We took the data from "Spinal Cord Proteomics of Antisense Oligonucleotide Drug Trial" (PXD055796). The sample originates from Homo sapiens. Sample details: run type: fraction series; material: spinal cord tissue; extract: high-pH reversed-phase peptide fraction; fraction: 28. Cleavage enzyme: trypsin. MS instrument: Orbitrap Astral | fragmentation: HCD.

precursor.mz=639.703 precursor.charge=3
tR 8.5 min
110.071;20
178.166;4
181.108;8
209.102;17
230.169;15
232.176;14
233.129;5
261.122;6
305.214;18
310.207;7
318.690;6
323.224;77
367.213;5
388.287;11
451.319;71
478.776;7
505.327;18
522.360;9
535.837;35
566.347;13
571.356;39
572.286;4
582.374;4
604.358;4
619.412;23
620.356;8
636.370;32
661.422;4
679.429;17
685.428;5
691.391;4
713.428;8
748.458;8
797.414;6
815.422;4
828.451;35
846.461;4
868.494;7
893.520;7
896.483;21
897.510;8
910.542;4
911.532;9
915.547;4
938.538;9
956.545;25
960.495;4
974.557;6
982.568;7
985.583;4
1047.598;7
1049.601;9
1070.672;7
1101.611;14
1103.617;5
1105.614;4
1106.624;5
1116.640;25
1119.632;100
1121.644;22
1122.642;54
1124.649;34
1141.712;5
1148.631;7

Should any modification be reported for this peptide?
Yes, the peptide is modified: a TMTpro tag on the N-terminus and a TMTpro tag on K12.

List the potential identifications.
(+304.21)-TVMPYISTTPAK(+304.21) (99%)

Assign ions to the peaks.
ion	m/z
intact tag	305.214
y3 2+	310.207
y1	451.319
b2	505.327
y2	522.360
y3	619.412
b3	636.370
a5	868.494
b5	896.483

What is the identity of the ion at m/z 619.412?
Assignment for m/z 619.412: y3, i.e. the last 3 residues (PAK), charge 1+.